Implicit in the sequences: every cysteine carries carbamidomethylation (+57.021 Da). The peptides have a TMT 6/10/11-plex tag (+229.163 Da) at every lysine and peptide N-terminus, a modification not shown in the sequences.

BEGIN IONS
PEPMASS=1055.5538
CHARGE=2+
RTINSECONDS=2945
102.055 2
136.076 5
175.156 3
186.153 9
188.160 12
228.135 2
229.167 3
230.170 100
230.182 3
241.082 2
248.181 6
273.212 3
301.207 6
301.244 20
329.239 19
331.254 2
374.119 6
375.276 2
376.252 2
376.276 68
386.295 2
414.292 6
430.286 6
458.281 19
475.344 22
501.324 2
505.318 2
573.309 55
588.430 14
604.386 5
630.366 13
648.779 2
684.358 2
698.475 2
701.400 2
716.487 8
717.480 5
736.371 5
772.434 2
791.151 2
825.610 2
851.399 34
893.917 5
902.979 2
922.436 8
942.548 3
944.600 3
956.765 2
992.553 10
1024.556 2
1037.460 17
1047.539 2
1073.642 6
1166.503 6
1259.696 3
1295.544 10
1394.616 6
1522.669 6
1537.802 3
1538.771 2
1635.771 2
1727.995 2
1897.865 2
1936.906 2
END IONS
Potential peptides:
* VEDYDADEEVQLVK: very high, 99%
Mods: only the fixed ones
Explained intensity: 78%
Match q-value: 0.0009
Protein match: Basal cell adhesion molecule (Bcam, Q9R069)
Position in protein: 332-345
Fragment assignments: 230.170 whole tag, 376.276 y1, 573.309 b3, 851.399 b5, 475.344 y2, 301.244 a1, 329.239 b1, 458.281 b2, 1037.460 b7, 588.430 y3, 1295.544 b9, 922.436 b6, 716.487 y4, 374.119 int DEE, 1522.669 b11, 1166.503 b8, 1394.616 b10, 430.286 a2, 1073.642 y7, 136.076 imm Y, 736.371 b4, 1537.802 y11, 1259.696 y9, 944.600 y6, 1635.771 b12, 228.135 int VQ, 698.475 y4-H2O, 102.055 imm E

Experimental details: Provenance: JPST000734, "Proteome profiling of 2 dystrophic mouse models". Species sampled: Mus musculus. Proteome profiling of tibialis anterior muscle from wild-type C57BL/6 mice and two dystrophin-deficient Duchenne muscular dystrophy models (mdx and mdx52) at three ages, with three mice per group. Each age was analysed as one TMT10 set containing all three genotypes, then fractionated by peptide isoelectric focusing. Sample details: strain: C57BL/6 background; material: tibialis anterior muscle; health: mixed: healthy and Duchenne muscular dystrophy models; time: 80 weeks of age; multiplexed genotypes: wild type, mdx, mdx52 (3 mice each); fraction: IEF fraction 03. Cleavage enzyme: trypsin. Measured on Q Exactive (HCD).